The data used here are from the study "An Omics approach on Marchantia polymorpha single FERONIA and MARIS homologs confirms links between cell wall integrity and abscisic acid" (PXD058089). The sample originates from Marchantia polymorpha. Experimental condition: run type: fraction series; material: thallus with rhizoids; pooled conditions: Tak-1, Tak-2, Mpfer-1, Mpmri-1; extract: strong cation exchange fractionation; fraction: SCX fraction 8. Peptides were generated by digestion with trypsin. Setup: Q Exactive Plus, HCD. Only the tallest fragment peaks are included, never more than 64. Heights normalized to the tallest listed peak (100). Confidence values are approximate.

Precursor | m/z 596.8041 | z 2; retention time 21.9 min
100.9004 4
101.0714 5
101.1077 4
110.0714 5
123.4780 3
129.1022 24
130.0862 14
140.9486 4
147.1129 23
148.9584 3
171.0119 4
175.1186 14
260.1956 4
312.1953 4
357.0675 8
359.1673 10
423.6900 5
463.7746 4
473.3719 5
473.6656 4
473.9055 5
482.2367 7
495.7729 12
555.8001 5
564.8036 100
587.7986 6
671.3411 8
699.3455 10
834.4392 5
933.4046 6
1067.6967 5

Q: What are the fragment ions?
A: K immonium at 101.1077 | y1-H2O at 129.1022 | y1-NH3 at 130.0862 | y1 at 147.1129 | y2 at 260.1956 | b3 at 359.1673 | b8(2+) at 423.6900 | y9-CH4SO(2+) at 463.7746 | y9(2+) at 495.7729 | prec-CH4SO(2+) at 564.8036 | prec-H2O(2+) at 587.7986 | b7 at 699.3455 | y8 at 834.4392 | b9 at 933.4046

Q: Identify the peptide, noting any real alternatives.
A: SDRPGSVM[+15.9949]SLK [confident, 99%]

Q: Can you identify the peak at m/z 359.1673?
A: Identity of m/z 359.1673: b3 - the first 3 residues (SDR), charge 1+.

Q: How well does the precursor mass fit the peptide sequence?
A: The calculated value is m/z 596.8032, and the resulting error is +1.6 ppm.

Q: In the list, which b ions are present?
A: b3, b7, b8 and b9.